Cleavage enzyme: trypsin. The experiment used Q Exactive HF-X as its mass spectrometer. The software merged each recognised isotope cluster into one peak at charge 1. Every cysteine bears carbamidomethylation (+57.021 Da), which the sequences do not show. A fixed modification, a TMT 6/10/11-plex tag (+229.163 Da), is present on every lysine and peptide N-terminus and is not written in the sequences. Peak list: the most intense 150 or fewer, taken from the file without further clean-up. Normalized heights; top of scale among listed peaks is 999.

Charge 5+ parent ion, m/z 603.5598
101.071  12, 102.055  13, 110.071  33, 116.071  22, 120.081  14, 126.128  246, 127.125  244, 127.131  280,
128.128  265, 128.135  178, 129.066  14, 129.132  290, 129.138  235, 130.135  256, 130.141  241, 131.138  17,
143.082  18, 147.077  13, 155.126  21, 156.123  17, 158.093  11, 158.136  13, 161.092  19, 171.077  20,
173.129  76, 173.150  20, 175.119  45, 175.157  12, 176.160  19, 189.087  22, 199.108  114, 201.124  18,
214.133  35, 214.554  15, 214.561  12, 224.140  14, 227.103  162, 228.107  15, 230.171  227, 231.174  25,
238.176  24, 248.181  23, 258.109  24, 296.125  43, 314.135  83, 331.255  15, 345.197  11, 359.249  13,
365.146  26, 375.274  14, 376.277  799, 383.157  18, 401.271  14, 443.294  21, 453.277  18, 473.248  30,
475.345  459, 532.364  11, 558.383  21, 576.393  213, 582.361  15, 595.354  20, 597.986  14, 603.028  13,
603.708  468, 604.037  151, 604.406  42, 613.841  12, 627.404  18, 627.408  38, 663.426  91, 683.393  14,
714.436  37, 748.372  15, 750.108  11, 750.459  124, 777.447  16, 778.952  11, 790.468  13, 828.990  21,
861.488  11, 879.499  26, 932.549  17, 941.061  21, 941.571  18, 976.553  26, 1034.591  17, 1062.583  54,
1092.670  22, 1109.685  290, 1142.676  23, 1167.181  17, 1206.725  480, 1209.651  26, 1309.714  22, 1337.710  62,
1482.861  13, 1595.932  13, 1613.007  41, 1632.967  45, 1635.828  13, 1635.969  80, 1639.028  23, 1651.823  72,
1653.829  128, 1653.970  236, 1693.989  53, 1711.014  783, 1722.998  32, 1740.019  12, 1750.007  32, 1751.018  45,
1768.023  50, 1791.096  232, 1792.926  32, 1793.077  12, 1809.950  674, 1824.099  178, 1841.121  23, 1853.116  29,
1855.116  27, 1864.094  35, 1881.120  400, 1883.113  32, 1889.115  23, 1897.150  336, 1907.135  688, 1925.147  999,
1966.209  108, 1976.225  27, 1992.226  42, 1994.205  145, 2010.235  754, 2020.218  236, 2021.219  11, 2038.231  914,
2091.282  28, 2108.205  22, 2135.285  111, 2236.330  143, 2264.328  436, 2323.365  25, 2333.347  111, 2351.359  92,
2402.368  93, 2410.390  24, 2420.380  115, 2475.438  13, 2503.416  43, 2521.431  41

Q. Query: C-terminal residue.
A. K = lysine.

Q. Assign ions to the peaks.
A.
  376.277 y1
  475.345 y2
  238.176 y2²⁺
  576.393 y3
  663.426 y4
  750.459 y5
  879.499 y6
  976.553 y7
  443.294 b2
  1109.685 b6
  1711.014 b9
  1824.099 b10
  1925.147 b11
  2038.231 b12
  2135.285 b13
  2264.328 b14
  2351.359 b15
  359.249 y1-NH3
  558.383 y3-H2O
  861.488 y6-H2O
  1693.989 b9-NH3
  1907.135 b11-H2O
  2020.218 b12-H2O
  2333.347 b15-H2O
  1167.181 b15-H2O²⁺
  2420.380 b16-H2O
  2521.431 b17-H2O
  1897.150 a11
  2010.235 a12
  2236.330 a14
  2323.365 a15
  161.092 ST-CO internal
  171.077 ST-H2O internal
  173.129 TV-CO internal
  189.087 ST internal
  199.108 PE-CO internal
  201.124 TV internal
  227.103 PE internal
  296.125 PES-H2O internal
  314.135 PES internal
  102.055 imm. E
  230.171 whole tag
  126.128 reporter ion
  127.125 reporter ion
  127.131 reporter ion
  128.128 reporter ion
  128.135 reporter ion
  129.132 reporter ion
  129.138 reporter ion
  130.135 reporter ion
  130.141 reporter ion
  131.138 reporter ion
  228.107 PE internal M+1
  231.174 whole tag M+1
  2021.219 b12-H2O M+1

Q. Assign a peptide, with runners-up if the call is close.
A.
* GRPPKDEKDLTIPESSTVK (prob. 99%)